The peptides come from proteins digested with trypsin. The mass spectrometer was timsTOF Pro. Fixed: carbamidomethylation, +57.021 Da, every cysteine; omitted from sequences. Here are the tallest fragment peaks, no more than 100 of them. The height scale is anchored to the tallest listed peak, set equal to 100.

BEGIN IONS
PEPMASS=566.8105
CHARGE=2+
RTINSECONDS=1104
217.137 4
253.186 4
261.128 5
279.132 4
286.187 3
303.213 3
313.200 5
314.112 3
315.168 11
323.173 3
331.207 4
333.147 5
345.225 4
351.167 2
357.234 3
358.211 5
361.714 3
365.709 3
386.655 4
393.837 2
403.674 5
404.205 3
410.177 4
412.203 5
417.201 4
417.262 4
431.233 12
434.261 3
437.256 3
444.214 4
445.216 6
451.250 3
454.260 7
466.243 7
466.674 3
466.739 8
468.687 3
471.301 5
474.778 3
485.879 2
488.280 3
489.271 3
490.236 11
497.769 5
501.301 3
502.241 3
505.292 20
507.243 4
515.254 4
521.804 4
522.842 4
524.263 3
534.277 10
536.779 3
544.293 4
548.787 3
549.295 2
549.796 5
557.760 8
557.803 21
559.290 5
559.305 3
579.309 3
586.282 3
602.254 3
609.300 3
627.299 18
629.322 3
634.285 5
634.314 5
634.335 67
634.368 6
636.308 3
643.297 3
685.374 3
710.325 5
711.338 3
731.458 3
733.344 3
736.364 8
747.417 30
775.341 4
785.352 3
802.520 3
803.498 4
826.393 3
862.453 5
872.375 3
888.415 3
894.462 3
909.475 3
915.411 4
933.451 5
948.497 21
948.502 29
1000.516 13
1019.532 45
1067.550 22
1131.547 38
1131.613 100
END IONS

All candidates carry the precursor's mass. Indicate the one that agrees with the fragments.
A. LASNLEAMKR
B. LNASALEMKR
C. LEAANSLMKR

Result: A, LASNLEAMKR. How many b and y ions does each candidate match? 8 for A, 4 for B and 5 for C.

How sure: 0.99
Peak identities:
- y5, 634.335
- y9, 1019.532
- y6, 747.417
- prec-H2O(2+), 557.803
- y8, 948.497
- y4, 505.292
- y7(2+), 431.233
- internal SNL, 315.168
- y8-NH3(2+), 466.243
- y2-NH3, 286.187
- y3, 434.261
- y2, 303.213